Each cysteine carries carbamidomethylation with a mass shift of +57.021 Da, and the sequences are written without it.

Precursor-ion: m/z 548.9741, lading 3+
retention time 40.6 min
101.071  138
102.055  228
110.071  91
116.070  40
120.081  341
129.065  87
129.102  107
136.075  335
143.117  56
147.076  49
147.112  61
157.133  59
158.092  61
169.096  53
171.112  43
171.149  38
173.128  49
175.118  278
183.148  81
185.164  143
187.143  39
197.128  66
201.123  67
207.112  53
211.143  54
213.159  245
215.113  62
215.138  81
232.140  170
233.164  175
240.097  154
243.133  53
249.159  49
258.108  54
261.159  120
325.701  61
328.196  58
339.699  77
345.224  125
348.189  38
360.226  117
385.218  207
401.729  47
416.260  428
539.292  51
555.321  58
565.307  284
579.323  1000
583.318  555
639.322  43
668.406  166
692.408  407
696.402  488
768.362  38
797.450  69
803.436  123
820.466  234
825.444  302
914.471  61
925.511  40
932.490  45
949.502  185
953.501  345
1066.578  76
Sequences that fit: {"REVPTIEQLYALGR": "very high, 99%"}
Formula: C73H121N21O22
Matched intensity: 74%
Bonds covered: 10 of 13
Measured neutral mass: 1643.900 Da
Interpreted peaks:
y1	175.118
y2	232.140
y3	345.224
y4	416.260
y5	579.323
y6	692.408
y7	820.466
y8	949.502
b3	385.218
b5	583.318
b6	696.402
b7	825.444
b8	953.501
b9	1066.578
y1-NH3	158.092
y2-NH3	215.113
y3-NH3	328.196
y7-NH3	803.436
b5-H2O	565.307
b6-H2O²⁺	339.699
a5	555.321
a6	668.406
a7	797.450
a8	925.511
internal-LG-CO	143.117
internal-LG	171.112
internal-TI-CO	187.143
internal-VP	197.128
internal-TI	215.138
internal-EQ-H2O	240.097
internal-IE	243.133
internal-EQ	258.108
internal-LYA	348.189
Imm-Q	101.071
Imm-E	102.055
Imm-Y	136.075

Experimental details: Calculus prewashed and demineralised in EDTA or HCl; pellet extracted with GuHCl; soluble/insoluble fractions processed by 3 kDa ultrafiltration, acetone precipitation or SP3 beads; reduced, alkylated, trypsin digested, C18 zip-tip desalted; LC-MS/MS on Orbitrap Elite or Q Exactive. Experimental condition: organism: Homo sapiens; material: ancient dental calculus; protein fraction: insoluble (GuHCl). Digest: trypsin.